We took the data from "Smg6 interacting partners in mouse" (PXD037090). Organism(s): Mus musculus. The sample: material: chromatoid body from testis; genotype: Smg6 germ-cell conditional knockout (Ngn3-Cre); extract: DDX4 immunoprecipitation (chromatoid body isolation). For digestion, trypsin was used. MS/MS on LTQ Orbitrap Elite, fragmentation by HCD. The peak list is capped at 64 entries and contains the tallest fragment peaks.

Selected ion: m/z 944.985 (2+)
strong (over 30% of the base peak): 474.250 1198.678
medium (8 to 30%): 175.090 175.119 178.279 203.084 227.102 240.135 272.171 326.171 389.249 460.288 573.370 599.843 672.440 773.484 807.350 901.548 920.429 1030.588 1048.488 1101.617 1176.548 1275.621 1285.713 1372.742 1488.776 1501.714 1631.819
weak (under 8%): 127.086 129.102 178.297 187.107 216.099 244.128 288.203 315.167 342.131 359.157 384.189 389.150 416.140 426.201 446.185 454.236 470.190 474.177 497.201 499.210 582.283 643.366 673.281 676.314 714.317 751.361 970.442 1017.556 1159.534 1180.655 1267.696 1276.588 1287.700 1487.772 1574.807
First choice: ASVGSDSSPAEQTVLATLR
Match confidence: 0.99
Competing matches: n/a
Modified residues: none | Monoisotopic mass: 1887.9538 Da | Backbone bonds with an ion: 16 of 18 | Protein's organism: Mus musculus
Peak labels: 175.119 = y1 | 187.107 = internal SV | 240.135 = b3-H2O | 244.128 = internal SVG | 288.203 = y2 | 315.167 = b4 | 359.157 = internal EQT | 384.189 = b5-H2O | 389.249 = y3 | 426.201 = internal PAEQ | 460.288 = y4 | 499.210 = b6-H2O | 573.370 = y5 | 599.843 = y11++ | 643.366 = y12++ | 672.440 = y6 | 673.281 = b8-H2O | 773.484 = y7 | 901.548 = y8 | 1030.588 = y9 | 1101.617 = y10 | 1180.655 = y11-H2O | 1198.678 = y11 | 1267.696 = y12-H2O | 1285.713 = y12 | 1372.742 = y13 | 1487.772 = y14 | 1488.776 = y14 13C | 1574.807 = y15 | 1631.819 = y16